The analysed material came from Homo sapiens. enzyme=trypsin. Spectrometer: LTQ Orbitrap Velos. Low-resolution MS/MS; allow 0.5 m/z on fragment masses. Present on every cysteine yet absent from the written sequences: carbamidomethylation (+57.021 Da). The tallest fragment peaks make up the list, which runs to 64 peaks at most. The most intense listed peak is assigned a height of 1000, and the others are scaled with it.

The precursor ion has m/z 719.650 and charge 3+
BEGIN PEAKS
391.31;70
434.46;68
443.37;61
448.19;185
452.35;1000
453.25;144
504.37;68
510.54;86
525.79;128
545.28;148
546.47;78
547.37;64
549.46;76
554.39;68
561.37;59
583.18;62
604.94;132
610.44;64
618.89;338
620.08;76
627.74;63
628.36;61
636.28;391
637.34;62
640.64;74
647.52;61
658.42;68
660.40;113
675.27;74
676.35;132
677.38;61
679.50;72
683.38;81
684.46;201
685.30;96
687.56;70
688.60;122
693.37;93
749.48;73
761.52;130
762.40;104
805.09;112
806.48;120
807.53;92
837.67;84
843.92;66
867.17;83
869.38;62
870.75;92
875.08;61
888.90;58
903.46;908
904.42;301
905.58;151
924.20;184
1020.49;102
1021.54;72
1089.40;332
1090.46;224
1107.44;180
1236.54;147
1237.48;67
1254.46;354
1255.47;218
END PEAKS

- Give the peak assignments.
  391.31 (y3), 443.37 (y9-H2O++), 448.19 (y4), 452.35 (y9++), 525.79 (y10++), 545.28 (b4), 554.39 (b9++), 604.94 (y12++), 618.89 (b10-H2O++), 627.74 (b10++), 636.28 (y6), 637.34 (y6 isotope), 660.40 (b5 or y13-H2O++), 676.35 (b11++), 761.52 (b13++), 805.09 (b14++), 806.48 (y8), 875.08 (b16-H2O++), 903.46 (y9), 904.42 (y9 isotope), 924.20 (y17++), 1020.49 (b8), 1021.54 (b8 isotope), 1089.40 (b9-H2O), 1090.46 (b9-H2O isotope), 1107.44 (b9), 1254.46 (b10), 1255.47 (b10 isotope)

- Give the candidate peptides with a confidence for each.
  YFAYDCEASFPGISTGPM[Oxidation]K
Probability: 0.99

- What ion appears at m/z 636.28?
  m/z: 636.28 | Ion: y6 | Description: the last 6 residues (STGPMK), charge 1+

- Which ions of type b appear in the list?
  b4, b8, b9, b10, b11, b13 and b14.

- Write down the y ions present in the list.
  y3, y4, y6, y8, y9, y10, y12 and y17.

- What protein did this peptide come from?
  Laminin subunit beta-1 (LAMB1, P07942), residues 165 to 183.